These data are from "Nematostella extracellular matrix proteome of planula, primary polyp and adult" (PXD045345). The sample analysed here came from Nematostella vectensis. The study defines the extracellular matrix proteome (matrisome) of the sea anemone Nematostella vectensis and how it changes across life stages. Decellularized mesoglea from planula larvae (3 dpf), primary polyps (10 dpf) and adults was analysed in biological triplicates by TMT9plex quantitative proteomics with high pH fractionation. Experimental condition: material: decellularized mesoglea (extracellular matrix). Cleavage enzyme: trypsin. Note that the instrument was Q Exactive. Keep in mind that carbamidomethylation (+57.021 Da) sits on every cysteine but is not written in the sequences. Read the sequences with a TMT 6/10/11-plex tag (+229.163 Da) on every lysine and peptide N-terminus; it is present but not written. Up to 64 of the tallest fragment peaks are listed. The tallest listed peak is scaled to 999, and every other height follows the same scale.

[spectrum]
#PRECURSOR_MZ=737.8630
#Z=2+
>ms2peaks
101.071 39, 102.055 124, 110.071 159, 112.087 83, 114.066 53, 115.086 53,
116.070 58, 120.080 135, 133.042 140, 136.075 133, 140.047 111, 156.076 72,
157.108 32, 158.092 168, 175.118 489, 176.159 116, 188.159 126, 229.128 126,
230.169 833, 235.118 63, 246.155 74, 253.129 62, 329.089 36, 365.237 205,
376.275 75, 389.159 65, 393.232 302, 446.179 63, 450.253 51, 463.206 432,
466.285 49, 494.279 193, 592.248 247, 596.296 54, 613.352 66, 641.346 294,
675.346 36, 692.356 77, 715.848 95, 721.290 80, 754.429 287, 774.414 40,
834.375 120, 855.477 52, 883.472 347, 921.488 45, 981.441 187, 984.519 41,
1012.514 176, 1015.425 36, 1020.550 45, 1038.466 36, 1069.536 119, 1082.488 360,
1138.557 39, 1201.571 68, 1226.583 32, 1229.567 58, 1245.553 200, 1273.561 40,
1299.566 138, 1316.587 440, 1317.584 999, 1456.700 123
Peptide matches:
1. YTFLEEGCAR (99%)
Mods: only the fixed ones
Chemical formula: C62[13C]4H100N15[15N]O20S
Calculated monoisotopic mass: 1473.7125 Da
Matched intensity: 63%
From protein: Uncharacterized protein (NEMVEDRAFT_v1g245497, A7SIK0)
Protein positions: 691-700
Species: Nematostella vectensis
Interpreted peaks: 102.055 immonium E | 112.087 immonium R-NH3 | 120.080 immonium F | 133.042 immonium C(cam) | 136.075 immonium Y | 157.108 y(1)-H2O | 158.092 y(1)-NH3 | 175.118 y(1) | 229.128 y(2)-NH3 | 230.169 intact tag | 246.155 y(2) | 365.237 a(1) | 389.159 y(3)-NH3 | 393.232 b(1) | 446.179 y(4)-NH3 | 463.206 y(4) | 466.285 a(2) | 494.279 b(2) | 592.248 y(5) | 613.352 a(3) | 641.346 b(3) | 721.290 y(6) | 754.429 b(4) | 834.375 y(7) | 855.477 a(5) | 883.472 b(5) | 981.441 y(8) | 984.519 a(6) | 1012.514 b(6) | 1069.536 b(7) | 1082.488 y(9) | 1201.571 a(8) | 1229.567 b(8)